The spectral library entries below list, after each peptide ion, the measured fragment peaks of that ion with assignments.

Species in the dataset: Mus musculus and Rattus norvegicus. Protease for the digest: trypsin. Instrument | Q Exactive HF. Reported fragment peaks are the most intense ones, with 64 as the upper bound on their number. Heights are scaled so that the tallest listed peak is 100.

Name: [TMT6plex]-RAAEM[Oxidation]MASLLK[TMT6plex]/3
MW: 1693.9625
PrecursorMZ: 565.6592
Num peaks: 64
110.071 23
120.080 15
136.075 13
158.091 5
173.127 6
173.149 5
175.118 17
176.158 5
186.152 10
188.159 9
230.169 100 cleaved tag
301.205 7
302.209 8
315.198 19
315.257 8
329.195 24 b4^2
331.216 8
343.252 12
344.248 5
356.716 5
369.242 6
370.713 8
376.273 65 y1
383.740 15
402.712 7 b5^2
422.237 5
436.234 6
440.279 11 b2-17
444.299 5
457.755 5
468.233 8 b6^2
469.283 7
471.752 7
489.357 37 y2
491.300 5
494.190 7
503.752 9 b7^2
504.332 7
511.315 9 b3-17
515.268 9
519.987 5
538.321 5
544.326 55 prec-64^3
547.270 7 b8^2
559.989 5
572.357 5
602.440 7 y3
607.847 10
612.363 7
629.384 6
640.359 12 b4-17
651.398 5
657.384 7 b4
660.853 7
664.388 7
673.406 8
689.472 21 y4
689.908 7
723.396 6
737.421 6
760.505 9 y5
769.927 12
770.425 15
771.428 22
How sure: highly likely
Other candidates: [TMT6plex]-RAAEMM[Oxidation]ASLLK[TMT6plex], less likely

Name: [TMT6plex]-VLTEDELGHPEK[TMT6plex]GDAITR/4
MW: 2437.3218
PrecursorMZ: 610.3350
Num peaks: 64
110.071 64 imm. H
116.070 3
122.071 3
150.065 3
158.092 5 y1-17
167.092 9 internal GH-28
173.148 2
175.118 13 y1
178.060 3
186.152 3
188.158 3
195.087 7 internal GH
199.107 3
230.169 46 cleaved tag
245.075 4 internal ED
259.138 5 y2-17
301.242 13 a1
329.236 25 b1
376.274 3
402.216 5
405.897 3 y9^3
442.320 16 b2
445.581 2
445.915 2
451.584 6 y10^3
460.285 20 y4
470.593 4 y11^3
495.297 5 y7^2
505.315 2
508.286 4 y12^3
508.621 5 y12^3+i
516.257 2
525.355 4 b3-18
543.367 9 b3
551.299 2 y13^3
551.634 3 y13^3+i
559.819 4 y8^2
589.008 3
589.343 14
598.325 8
606.085 3
606.333 2
607.844 4
608.345 100 y9^2
612.324 10 b9^2
632.331 2 y6
660.351 4 b14^3
672.409 8 b4
676.874 4 y10^2
682.902 3
705.385 15 y11^2
756.404 9 internal PEK[TMT6plex]GD
761.739 5
761.925 3 y12^2
762.420 4 y12^2+i
787.435 28 b5
836.030 3
888.481 4 a6
916.477 22 b6
1029.562 7 b7
1058.562 3
1060.567 3
1061.564 4
1086.582 24 b8
How sure: almost certain